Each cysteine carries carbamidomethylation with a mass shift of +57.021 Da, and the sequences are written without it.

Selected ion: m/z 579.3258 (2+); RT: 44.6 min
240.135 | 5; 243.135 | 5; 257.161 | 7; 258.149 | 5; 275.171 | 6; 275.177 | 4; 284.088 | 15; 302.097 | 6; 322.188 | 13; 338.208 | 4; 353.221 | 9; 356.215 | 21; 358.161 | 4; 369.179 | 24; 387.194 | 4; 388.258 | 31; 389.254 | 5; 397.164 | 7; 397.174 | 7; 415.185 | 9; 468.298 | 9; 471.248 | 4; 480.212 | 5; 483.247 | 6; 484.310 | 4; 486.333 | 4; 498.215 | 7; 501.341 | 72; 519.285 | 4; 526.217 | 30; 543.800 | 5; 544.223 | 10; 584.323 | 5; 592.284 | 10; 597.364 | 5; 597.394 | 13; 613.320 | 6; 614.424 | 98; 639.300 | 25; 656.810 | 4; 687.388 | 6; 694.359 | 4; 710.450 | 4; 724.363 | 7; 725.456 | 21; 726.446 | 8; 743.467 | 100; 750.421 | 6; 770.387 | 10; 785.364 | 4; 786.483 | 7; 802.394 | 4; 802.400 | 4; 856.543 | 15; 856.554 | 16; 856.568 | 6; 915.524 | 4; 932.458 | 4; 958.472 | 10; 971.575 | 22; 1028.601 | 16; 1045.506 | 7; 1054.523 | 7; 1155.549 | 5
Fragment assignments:
- 275.171: y2 +QK
- 388.258: y3 +L
- 501.341: y4 +L
- 614.424: y5 +I
- 743.467: y6 +E
- 856.554: y7 +L
- 971.575: y8 +D
- 1028.601: y9 +G
- 302.097: b3 +EGD
- 415.185: b4 +L
- 544.223: b5 +E
- 770.387: b7 +IL
- 257.161: y2-H2O
- 258.149: y2-NH3
- 484.310: y4-NH3
- 597.394: y5-NH3
- 725.456: y6-H2O
- 726.446: y6-NH3
- 284.088: b3-H2O
- 397.174: b4-H2O
- 526.217: b5-H2O
- 639.300: b6-H2O
- 243.135: int LE
- 358.161: int DLE
- 471.248: int DLEI
Matches:
1. EGDLEILLQK - 99%
Modifications: none | Chemical formula: C51H88N12O18 | Calculated monoisotopic mass: 1156.6340 Da | Explained intensity: 67% | Bonds covered: 8 of 9 | Specificity: one end was not made by the enzyme | Residues the ladder does not order: Q9-K10

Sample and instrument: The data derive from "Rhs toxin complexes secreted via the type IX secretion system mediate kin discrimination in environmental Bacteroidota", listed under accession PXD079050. Material from Chryseobacterium nematophagum was analysed. Sample conditions: material: culture supernatant (secreted proteins); time: overnight culture; extract: TCA precipitation. The peptides result from digestion with trypsin. Spectra were acquired on timsTOF HT.